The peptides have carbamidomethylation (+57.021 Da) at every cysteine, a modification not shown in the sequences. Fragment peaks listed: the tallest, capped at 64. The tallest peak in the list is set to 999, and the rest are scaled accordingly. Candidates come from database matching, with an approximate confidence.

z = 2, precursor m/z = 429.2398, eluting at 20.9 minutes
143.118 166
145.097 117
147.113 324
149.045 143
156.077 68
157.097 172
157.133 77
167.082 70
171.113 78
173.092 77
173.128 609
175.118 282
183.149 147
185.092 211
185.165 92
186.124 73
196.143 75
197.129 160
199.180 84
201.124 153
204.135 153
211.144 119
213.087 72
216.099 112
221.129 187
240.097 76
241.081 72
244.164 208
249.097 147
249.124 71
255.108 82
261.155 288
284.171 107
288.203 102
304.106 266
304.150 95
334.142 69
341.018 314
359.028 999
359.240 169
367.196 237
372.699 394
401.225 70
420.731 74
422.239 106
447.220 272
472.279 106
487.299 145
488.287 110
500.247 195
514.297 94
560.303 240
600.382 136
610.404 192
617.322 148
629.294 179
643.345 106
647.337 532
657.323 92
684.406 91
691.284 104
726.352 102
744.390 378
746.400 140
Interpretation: IPSIGENK (confidence 99%)
Mods: none; Formula: C37H64N10O13; Calculated monoisotopic mass: 856.4654 Da; Precursor error: -0.4 ppm; Bonds covered: 6 of 7; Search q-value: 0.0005; Source protein: Arginine--tRNA ligase, cytoplasmic (RARS1, A7YW98); Residues: 185-192; Neutral mass: 856.465 Da; Order not fixed by the main ion series: G5-E6
Peak assignments:
147.11: y1
183.15: a2
211.14: b2
261.16: y2
372.70: y7++
420.73: precursor-NH3++
447.22: y4
560.30: y5
647.34: y6
744.39: y7

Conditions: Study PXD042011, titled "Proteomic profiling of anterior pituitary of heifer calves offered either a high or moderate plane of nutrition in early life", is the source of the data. The sample derives from Bos taurus. Experimental condition: material: anterior pituitary; time: 21 weeks of age. Enzyme: trypsin. Acquisition: HCD on Q Exactive HF.